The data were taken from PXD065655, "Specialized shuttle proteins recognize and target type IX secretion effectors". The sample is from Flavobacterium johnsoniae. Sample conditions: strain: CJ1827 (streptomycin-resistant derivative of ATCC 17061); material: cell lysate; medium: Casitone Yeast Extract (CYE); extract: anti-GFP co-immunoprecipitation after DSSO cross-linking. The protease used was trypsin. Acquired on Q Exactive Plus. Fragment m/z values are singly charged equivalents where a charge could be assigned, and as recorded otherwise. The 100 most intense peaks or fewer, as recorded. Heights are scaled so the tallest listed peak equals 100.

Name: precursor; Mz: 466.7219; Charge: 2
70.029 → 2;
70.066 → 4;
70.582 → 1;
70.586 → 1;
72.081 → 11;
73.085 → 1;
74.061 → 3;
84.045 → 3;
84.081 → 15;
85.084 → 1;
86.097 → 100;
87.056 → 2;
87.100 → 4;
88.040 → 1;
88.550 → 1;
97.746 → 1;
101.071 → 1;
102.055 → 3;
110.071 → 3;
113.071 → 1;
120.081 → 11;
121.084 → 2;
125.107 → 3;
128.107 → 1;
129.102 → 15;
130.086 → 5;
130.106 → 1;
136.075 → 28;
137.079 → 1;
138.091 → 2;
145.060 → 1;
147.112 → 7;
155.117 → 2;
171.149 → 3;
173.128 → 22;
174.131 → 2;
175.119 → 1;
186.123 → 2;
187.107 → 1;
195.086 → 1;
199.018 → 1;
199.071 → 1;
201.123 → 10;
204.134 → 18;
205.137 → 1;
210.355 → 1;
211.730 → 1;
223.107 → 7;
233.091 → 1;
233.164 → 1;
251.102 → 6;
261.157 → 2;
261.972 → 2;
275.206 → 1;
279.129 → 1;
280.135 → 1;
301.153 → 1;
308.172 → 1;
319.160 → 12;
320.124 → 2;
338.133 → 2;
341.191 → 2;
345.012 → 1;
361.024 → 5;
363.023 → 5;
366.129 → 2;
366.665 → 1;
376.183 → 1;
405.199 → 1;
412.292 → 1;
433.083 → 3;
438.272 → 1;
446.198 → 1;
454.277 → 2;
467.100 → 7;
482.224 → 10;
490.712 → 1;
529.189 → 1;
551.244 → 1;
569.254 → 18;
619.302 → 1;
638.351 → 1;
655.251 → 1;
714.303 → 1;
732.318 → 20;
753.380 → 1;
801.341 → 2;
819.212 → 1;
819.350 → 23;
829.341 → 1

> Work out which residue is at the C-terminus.
Lysine, symbol K.

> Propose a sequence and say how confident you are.
LSYSYDGK
Conf.: 0.99

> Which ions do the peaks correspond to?
84.081: imm. K-NH3
85.084: imm. K-NH3 isotope
86.097: imm. L/I
87.100: imm. L/I isotope
88.040: imm. D
129.102: y1-H2O
130.086: y1-NH3
130.106: y1-H2O isotope
136.075: imm. Y
137.079: imm. Y isotope
147.112: y1
173.128: a2
174.131: a2 isotope
186.123: y2-H2O
187.107: y2-NH3
201.123: b2
204.134: y2
205.137: y2 isotope
223.107: int(SY-CO)
233.091: int(SY-H2O)
251.102: int(SY)
301.153: y3-H2O
319.160: y3
320.124: int(SYS-H2O)
338.133: int(SYS)
366.129: int(SYD)
366.665: y6++
482.224: y4
529.189: int(YSYD)
551.244: y5-H2O
569.254: y5
714.303: y6-H2O
732.318: y6
801.341: y7-H2O
819.350: y7

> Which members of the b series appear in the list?
b2.